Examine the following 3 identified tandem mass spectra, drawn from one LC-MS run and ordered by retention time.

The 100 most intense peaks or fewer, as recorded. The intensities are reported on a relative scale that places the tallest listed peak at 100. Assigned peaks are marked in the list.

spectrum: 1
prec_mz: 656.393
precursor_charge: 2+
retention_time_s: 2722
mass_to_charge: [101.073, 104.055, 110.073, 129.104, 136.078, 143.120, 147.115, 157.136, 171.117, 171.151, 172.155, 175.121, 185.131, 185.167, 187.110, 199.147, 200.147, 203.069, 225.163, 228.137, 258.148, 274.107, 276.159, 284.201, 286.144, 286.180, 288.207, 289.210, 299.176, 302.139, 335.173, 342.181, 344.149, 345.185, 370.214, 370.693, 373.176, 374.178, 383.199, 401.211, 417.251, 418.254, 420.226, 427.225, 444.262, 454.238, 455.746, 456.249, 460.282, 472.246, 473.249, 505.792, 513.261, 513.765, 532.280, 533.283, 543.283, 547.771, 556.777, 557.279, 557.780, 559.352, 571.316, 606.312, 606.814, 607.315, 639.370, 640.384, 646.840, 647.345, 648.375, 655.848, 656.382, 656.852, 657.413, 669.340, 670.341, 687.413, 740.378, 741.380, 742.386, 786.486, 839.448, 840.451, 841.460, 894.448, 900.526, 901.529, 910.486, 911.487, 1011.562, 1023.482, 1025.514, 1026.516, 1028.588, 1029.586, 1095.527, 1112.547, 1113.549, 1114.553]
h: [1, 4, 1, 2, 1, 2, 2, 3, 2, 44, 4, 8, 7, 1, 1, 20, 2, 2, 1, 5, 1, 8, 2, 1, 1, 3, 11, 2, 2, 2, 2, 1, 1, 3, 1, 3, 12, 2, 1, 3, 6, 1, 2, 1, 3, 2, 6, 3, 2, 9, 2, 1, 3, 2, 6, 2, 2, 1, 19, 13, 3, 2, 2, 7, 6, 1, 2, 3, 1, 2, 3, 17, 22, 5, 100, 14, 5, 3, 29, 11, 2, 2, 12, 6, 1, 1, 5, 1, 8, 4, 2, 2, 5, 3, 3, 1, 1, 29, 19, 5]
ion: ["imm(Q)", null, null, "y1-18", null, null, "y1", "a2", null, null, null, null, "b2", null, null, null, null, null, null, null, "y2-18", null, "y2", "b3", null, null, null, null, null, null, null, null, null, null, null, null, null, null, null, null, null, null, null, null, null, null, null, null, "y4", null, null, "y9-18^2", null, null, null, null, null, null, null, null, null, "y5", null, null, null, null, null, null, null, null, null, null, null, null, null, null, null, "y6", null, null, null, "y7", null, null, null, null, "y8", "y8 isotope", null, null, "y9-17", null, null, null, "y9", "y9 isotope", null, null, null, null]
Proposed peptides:
1. LAVQNVQVAIEK	0.90
Share of listed intensity explained: 7%
Species: Leuconostoc gelidum
Residues the ladder does not order: L1-A2, A9-I10

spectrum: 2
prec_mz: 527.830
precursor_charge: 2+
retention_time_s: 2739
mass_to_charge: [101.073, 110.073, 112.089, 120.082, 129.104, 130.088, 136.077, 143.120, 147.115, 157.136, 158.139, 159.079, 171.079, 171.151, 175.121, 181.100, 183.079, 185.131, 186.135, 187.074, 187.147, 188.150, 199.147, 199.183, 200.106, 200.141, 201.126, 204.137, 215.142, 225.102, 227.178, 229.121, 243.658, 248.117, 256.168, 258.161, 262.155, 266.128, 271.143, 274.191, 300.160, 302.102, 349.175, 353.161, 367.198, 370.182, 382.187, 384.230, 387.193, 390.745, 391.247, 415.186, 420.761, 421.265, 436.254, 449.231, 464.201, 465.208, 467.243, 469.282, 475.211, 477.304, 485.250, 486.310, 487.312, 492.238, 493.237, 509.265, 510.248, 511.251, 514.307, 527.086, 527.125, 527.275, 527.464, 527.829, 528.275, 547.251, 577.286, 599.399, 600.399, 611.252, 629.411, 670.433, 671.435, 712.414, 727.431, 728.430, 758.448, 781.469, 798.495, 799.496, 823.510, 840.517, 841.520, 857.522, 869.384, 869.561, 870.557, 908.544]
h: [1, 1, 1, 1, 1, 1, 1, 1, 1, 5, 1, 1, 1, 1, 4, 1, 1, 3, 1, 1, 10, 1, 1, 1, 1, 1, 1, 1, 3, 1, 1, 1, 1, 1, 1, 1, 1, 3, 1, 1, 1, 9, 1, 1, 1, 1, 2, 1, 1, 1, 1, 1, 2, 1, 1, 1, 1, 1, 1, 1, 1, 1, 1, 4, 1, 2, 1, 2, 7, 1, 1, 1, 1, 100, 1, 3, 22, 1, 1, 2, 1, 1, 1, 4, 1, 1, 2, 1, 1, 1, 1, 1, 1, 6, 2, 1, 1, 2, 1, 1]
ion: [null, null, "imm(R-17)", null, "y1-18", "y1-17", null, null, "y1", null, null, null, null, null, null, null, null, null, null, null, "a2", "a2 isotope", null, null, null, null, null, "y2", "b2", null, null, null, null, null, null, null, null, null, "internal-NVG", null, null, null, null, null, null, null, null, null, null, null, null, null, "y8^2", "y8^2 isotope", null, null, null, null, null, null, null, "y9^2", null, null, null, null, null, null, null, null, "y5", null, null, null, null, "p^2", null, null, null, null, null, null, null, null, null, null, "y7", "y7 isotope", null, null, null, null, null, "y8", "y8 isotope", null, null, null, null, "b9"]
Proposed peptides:
1. TIIGRPNVGK	0.99
Share of listed intensity explained: 14%
Residues the ladder does not order: G4-R5, P6-V8

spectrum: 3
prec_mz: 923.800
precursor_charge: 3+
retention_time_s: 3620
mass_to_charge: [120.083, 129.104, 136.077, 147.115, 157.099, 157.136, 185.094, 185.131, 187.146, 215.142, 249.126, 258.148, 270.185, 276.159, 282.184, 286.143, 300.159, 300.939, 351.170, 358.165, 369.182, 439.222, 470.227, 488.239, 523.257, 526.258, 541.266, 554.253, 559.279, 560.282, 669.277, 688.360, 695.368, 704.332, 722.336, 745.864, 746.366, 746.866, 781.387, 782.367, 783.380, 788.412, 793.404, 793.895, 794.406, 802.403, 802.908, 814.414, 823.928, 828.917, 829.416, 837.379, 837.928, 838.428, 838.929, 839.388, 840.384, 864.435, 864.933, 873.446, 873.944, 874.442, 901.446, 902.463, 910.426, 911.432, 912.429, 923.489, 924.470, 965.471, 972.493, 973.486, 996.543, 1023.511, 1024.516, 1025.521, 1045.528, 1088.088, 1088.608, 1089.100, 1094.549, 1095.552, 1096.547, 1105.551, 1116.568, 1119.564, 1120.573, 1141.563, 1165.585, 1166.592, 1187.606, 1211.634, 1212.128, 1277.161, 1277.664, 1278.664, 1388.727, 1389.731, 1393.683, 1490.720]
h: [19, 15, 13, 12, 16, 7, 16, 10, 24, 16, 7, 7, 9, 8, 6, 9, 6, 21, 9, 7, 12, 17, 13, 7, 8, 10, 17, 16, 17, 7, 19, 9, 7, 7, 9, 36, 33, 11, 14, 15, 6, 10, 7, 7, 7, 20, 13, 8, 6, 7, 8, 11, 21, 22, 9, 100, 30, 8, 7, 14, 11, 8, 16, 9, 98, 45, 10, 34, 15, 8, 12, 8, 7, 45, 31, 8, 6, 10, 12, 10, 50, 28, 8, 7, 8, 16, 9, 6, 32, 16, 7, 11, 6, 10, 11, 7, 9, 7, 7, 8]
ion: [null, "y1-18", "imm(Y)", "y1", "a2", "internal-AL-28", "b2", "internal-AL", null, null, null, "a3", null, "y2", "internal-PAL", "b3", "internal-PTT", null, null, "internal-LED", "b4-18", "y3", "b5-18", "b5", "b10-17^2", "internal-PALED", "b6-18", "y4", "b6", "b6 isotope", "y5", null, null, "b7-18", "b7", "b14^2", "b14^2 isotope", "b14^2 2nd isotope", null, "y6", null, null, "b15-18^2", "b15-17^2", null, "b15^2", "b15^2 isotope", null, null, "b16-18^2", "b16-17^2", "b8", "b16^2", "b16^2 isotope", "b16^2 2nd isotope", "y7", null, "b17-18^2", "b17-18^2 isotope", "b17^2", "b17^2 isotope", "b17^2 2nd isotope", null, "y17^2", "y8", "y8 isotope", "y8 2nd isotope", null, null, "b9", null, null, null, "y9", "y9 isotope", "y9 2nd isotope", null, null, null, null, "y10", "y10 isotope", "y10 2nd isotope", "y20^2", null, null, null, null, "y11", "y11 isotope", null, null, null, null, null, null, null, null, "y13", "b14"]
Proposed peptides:
1. SPTTTAYDKPALEDLAAIAGLDDYEK isolated at M+1	0.99
Share of listed intensity explained: 71%
Species: Leuconostoc gasicomitatum
Residues the ladder does not order: S1-P2, P10-E13

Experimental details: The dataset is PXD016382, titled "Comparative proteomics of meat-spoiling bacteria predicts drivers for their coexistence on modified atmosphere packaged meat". Recorded for this sample: material: bacterial cells; medium: meat simulation medium; time: exponential growth phase. Protein digestion was performed with trypsin. Acquisition details: instrument Q Exactive HF-X, fragmentation HCD.